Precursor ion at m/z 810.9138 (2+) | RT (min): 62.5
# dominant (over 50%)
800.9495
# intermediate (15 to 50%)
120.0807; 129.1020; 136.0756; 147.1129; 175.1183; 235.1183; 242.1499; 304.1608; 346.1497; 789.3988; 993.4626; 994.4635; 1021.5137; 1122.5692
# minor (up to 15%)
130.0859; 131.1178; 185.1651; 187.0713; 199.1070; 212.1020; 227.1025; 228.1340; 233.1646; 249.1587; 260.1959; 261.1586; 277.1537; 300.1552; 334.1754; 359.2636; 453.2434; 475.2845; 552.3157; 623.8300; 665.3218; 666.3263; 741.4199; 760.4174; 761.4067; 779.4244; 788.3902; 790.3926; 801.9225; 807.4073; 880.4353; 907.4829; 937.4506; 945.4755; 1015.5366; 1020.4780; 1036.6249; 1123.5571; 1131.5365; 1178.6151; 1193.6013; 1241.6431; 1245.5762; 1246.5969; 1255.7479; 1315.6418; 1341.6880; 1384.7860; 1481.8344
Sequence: GELQATNFADVAGTVK
Confidence: 99%
Formula: C70H113N19O25
Calculated mass: 1619.8155 Da
Cleavages seen: 9 of 15
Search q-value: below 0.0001
Order not fixed by the main ion series: G1-E2, A9-V11, A12-V15
Peak assignments: 129.1020 y_1-H2O; 120.0807 F immonium; 147.1129 y_1; 1122.5692 y_11; 1021.5137 y_10; 1193.6013 y_12; 760.4174 y_8; 801.9225 prec-H2O(2+); 187.0713 b_2; 130.0859 y_1-NH3; 300.1552 b_3; 907.4829 y_9; 475.2845 y_5

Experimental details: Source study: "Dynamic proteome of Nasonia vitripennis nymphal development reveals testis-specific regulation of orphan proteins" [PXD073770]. Taxonomy: Nasonia vitripennis. Peptides were produced with trypsin as the protease. Acquired on Q Exactive HF.